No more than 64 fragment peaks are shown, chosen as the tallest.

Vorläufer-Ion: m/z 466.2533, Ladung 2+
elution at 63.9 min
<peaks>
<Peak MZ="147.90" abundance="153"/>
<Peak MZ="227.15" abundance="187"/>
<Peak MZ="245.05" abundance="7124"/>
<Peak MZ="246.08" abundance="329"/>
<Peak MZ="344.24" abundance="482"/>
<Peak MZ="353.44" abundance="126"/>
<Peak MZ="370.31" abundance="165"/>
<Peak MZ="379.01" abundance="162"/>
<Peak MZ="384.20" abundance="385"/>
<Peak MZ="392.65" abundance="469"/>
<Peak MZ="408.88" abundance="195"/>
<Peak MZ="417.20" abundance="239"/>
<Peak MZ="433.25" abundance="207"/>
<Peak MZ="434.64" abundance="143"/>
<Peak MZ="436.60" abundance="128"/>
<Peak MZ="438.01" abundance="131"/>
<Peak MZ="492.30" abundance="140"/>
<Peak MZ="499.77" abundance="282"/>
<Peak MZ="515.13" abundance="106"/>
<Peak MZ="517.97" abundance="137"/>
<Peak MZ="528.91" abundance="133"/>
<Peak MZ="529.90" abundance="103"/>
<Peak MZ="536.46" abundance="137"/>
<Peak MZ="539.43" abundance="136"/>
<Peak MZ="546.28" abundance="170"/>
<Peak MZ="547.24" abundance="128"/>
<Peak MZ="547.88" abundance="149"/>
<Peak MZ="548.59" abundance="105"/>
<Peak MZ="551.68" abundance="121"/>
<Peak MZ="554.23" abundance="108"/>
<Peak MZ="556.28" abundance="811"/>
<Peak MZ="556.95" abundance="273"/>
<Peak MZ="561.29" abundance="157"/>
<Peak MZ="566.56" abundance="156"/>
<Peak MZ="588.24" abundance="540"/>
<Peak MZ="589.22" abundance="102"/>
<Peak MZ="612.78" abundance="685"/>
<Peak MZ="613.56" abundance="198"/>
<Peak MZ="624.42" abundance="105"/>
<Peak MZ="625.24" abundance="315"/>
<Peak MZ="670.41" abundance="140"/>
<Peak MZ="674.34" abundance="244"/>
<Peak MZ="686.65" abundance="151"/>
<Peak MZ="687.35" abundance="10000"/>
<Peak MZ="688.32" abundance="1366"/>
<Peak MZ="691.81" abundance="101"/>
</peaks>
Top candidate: RFLGNVPE
ID confidence: almost certain, 99%
Modifications: none; Precursor error: -0.3 ppm; Intensity explained: 71%; Order not shown by the fragments: R1-L3, G4-N5
Marked peaks:
mz,ion
245.05,y2
392.65,b7++
417.20,b3
588.24,b5
589.22,b5 isotope
687.35,b6
688.32,b6 isotope

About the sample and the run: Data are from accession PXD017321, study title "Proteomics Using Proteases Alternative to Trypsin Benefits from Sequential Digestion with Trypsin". Sample from Schizosaccharomyces pombe OY26. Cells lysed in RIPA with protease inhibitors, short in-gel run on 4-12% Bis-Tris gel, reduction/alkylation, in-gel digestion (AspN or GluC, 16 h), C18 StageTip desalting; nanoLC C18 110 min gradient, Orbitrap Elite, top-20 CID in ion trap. The sample: strain: oy26; material: whole cell lysate; extract: in-gel digest with GluC. The enzyme used for digestion was Glu-C. Instrument: LTQ Orbitrap Elite (fragmentation by CID). Fragments were measured at unit resolution, so match them within 0.5 m/z.